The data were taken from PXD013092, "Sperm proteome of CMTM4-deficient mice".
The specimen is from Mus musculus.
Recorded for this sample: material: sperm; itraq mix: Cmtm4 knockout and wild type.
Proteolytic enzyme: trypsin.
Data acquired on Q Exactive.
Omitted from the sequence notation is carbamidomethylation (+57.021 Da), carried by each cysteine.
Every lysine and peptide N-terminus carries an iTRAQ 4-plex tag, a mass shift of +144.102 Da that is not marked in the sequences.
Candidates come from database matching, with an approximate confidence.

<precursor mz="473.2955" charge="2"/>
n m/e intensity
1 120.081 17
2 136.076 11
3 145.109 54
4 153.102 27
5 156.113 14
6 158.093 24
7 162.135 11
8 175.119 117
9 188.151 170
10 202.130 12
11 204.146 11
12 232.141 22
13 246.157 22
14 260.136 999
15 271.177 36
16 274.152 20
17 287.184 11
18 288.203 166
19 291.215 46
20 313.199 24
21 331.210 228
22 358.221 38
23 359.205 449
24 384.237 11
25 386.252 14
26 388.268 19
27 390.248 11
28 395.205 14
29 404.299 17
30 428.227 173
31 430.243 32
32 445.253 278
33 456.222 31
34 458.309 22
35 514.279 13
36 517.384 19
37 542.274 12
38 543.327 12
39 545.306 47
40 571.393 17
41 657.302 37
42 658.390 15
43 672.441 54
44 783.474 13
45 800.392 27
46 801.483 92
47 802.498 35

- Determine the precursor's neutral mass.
  944.576 Da, from (m/z − 1.00728) × 2.

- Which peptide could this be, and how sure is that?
  ETLGLLR
Conf.: 98%

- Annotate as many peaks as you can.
  145.109 (whole tag), 158.093 (y_1-17), 175.119 (y_1), 246.157 (a_1), 271.177 (y_2-17), 274.152 (b_1), 288.203 (y_2), 458.309 (y_4), 545.306 (b_4), 571.393 (y_5), 658.390 (b_5), 672.441 (y_6)

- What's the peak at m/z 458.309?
  At m/z 458.309 the ion is y_4, which denotes the last 4 residues (GLLR), charge 1+.

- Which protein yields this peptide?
  Translation initiation factor eIF2B subunit beta (Eif2b2, Q99LD9), residues 37 to 43.

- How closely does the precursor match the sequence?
  The deviation from the calculated m/z of 473.2961 is -1.3 ppm.

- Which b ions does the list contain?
  b1, b4 and b5.